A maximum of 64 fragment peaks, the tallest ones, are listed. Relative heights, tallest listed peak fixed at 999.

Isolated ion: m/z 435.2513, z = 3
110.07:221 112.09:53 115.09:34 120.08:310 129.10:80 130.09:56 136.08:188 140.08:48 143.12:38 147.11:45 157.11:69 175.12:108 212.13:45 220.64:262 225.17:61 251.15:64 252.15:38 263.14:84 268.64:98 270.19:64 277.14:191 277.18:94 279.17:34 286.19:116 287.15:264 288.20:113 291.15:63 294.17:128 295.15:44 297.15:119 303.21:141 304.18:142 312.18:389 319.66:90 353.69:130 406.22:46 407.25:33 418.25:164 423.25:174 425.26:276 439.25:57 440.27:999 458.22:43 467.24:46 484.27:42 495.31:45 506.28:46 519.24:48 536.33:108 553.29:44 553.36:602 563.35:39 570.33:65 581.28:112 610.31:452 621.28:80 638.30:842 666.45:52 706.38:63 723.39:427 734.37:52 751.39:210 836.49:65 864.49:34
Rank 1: FRYNGLIHRK, probability 99%
Formula: C60H94N20O13
Monoisotopic mass: 1302.7309 Da
Mass error: +0.9 ppm
Matched intensity: 72%
Bond coverage: 8 of 9
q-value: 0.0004
Source protein: Large ribosomal subunit protein eL28 (RPL28, P46779)
Neutral mass: 1302.732 Da
Fragment ions: y1+ (147.11) | y2+ (303.21) | y3+ (440.27) | y3++ (220.64) | y4+ (553.36) | y4++ (277.18) | y5+ (666.45) | b2+ (304.18) | b3+ (467.24) | b4+ (581.28) | b4++ (291.15) | b5+ (638.30) | b5++ (319.66) | b6+ (751.39) | y1-H2O+ (129.10) | y1-NH3+ (130.09) | y2-NH3+ (286.19) | y3-NH3+ (423.25) | y3-NH3++ (212.13) | y4-NH3+ (536.33) | y9-NH3++ (570.33) | b2-NH3+ (287.15) | b5-NH3+ (621.28) | a3+ (439.25) | a4+ (553.29) | a5+ (610.31) | a6+ (723.39) | internal IH (251.15) | internal HR (294.17) | internal IHR (407.25) | immonium H (110.07) | immonium R-NH3 (112.09) | immonium F (120.08) | immonium Y (136.08)

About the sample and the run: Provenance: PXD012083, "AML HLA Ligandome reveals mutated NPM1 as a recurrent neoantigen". Organism of origin: Homo sapiens. Conditions of this sample: material: peripheral blood mononuclear cells; clinical group: acute myeloid leukemia; extract: HLA-bound peptides (immunoprecipitation). Undigested sample; no protease applied. Fragmented by HCD.